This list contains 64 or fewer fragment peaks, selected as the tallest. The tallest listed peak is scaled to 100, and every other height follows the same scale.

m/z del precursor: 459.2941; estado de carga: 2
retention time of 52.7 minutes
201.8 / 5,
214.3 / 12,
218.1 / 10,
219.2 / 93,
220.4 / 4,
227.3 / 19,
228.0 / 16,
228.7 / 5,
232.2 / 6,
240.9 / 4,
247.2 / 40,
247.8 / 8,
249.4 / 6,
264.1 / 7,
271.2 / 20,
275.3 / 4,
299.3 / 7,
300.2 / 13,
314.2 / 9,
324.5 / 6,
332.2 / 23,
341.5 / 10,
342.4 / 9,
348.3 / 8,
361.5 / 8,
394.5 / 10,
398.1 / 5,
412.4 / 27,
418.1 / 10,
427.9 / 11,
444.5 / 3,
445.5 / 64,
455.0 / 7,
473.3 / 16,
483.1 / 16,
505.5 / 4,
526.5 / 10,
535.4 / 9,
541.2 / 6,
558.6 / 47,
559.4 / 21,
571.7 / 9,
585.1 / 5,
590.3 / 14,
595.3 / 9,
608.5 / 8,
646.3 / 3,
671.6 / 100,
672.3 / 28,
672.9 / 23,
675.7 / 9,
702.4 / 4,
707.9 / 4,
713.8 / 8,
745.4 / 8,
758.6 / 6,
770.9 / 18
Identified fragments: 218.1 [y2 +AK] | 275.3 [y3 +G] | 445.5 [y5 +IG] | 558.6 [y6 +I] | 671.6 [y7 +I] | 247.2 [b2 +FV] | 473.3 [b4 +II] | 219.2 [a2] | 332.2 [y4 or a3] | 559.4 [y6 13C]
Proposed sequence: FVIIIGGAK
Match probability: 0.99
Modifications: none
Chemical formula: C45H76N10O10
Theoretical neutral mass: 916.5746 Da
Backbone bonds with an ion: 5 of 8
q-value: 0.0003
Observed mass: 916.574 Da
Order taken from the database: F1-V2, I5-G6, A8-K9

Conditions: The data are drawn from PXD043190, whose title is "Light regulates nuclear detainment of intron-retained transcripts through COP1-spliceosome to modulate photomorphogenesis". Material from Arabidopsis thaliana was analysed. Recorded for this sample: genotype: DCS4 overexpression (Flag tag); treatment: immunoprecipitation bait DCS4 (Flag tag). Protease for the digest: trypsin. Fragmentation was carried out by HCD, with Orbitrap Fusion as the instrument. Fragment masses are of low resolution, good to about 0.5 m/z.